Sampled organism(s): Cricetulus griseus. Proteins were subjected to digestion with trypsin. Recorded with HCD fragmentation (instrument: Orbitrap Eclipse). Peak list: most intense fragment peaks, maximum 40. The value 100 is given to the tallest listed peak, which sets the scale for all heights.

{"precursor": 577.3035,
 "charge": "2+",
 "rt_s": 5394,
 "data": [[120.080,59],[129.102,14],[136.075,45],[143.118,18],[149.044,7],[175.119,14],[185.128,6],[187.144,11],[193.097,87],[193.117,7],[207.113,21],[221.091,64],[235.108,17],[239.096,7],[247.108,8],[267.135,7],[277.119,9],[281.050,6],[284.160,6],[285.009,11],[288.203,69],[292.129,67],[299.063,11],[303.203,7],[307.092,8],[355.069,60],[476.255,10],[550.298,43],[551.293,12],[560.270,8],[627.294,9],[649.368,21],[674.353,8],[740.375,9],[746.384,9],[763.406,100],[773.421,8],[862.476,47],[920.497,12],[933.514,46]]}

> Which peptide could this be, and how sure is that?
  GYAVNVFDIR (almost certain, 99%)

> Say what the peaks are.
120.080 F immonium, 136.075 Y immonium, 175.119 y1, 193.097 a2, 207.113 internal-YA-CO, 221.091 b2, 235.108 internal-YA, 288.203 y2, 292.129 b3, 550.298 y4, 649.368 y5, 746.384 y6-NH3, 763.406 y6, 862.476 y7, 933.514 y8

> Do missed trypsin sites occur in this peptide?
Missed sites: 0.

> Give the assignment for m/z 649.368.
The peak at m/z 649.368 belongs to y5, i.e. the last 5 residues (VFDIR), charge 1+.